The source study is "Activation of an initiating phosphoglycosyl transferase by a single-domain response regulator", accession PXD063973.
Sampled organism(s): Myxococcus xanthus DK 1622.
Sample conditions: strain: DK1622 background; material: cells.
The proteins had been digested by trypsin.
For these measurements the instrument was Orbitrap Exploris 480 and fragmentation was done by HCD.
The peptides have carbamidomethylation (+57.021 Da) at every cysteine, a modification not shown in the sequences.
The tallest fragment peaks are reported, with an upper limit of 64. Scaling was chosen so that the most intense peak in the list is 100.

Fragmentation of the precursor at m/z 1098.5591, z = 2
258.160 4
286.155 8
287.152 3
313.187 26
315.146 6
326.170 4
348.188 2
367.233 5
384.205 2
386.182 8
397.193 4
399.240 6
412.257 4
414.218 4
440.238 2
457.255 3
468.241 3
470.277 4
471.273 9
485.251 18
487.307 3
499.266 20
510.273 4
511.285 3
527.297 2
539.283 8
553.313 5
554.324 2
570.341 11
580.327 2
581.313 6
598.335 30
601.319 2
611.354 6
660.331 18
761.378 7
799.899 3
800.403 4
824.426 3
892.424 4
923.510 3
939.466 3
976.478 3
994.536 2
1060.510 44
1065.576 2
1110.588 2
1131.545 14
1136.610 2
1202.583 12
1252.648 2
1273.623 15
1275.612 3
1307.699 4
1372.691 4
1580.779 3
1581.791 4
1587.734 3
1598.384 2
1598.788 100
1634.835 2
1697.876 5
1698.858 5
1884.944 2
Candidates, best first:
1. IAQWVPEVAAAPAMTPSQGGSK (prob. 99%)
Modifications: none
Chemical formula: C97H154N26O30S
Monoisotopic mass: 2195.1045 Da
Intensity explained: 80%
Cleavages seen: 12 of 21
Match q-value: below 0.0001
Source protein: Serine/threonine-protein kinase pkn6 (pkn6, P54738)
Observed mass: 2195.104 Da
Order not fixed by the main ion series: I1-Q3, P6-E7, P12-A13, P16-Q18, G19-K22
Marked peaks: y4 = 348.188; y7 +PSQ = 660.331; y8 +T = 761.378; y9 +M = 892.424; y11 +PA = 1060.510; y12 +A = 1131.545; y13 +A = 1202.583; y14 +A = 1273.623; y15 +V = 1372.691; y17 +PE = 1598.788; y17(2+) = 799.899; b3 +IAQ = 313.187; b4 +W = 499.266; b5 +V = 598.335; b7 +PE = 824.426; b9 +VA = 994.536; b10 +A = 1065.576; b11 +A = 1136.610; y17-H2O = 1580.779; b5-H2O = 580.327; b5-NH3 = 581.313; a4 = 471.273; a5 = 570.341; internal WV-CO = 258.160; internal WV = 286.155; internal QW-CO = 287.152; internal QW = 315.146; internal VPE = 326.170; internal AQW = 386.182; internal AQWV = 485.251; internal PEVAAA = 539.283; y17(2+) iso1 = 800.403; y17-H2O iso1 = 1581.791